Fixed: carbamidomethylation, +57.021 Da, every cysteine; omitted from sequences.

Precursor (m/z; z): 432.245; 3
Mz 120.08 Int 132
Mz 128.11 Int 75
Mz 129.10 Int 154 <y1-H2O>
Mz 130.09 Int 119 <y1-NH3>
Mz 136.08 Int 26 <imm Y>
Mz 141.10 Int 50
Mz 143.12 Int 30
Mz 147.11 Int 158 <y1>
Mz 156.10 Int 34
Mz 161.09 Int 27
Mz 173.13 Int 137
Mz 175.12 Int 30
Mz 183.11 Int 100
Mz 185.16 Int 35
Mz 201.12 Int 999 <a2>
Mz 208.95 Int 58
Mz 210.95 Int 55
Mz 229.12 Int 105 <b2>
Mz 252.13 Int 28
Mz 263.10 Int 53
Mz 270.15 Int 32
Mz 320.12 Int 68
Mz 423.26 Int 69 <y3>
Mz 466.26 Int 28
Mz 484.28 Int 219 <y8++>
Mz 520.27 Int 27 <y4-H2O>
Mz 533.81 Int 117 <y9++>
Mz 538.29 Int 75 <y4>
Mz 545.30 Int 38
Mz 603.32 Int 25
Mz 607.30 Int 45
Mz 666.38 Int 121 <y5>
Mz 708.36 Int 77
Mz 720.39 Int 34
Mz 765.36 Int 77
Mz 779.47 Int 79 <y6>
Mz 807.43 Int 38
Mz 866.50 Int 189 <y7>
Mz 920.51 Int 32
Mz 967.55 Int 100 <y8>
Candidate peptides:
- DLVTSLKDYIK, very high
Modified residues: none; Formula: C59H99N13O19; Matched intensity: 66%; Cleavages seen: 8 of 10; Protein: Prolyl 4-hydroxylase subunit alpha-1 (P4HA1, P13674); Position in protein: 37-47; Species: Homo sapiens; Stretches of unproven order: D1-L2, Y9-I10

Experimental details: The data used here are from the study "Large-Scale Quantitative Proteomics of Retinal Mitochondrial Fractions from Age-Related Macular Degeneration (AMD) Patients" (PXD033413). The sample material stems from Homo sapiens. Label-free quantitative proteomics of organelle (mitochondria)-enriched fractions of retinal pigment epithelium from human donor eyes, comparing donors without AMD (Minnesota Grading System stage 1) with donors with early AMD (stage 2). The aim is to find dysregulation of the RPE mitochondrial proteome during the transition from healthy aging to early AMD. Conditions of this sample: material: retinal pigment epithelium, organelle-enriched fraction; clinical group: no AMD (Minnesota Grading System stage 1). Proteolysis was carried out with trypsin. The peptides were measured on Orbitrap Fusion Lumos.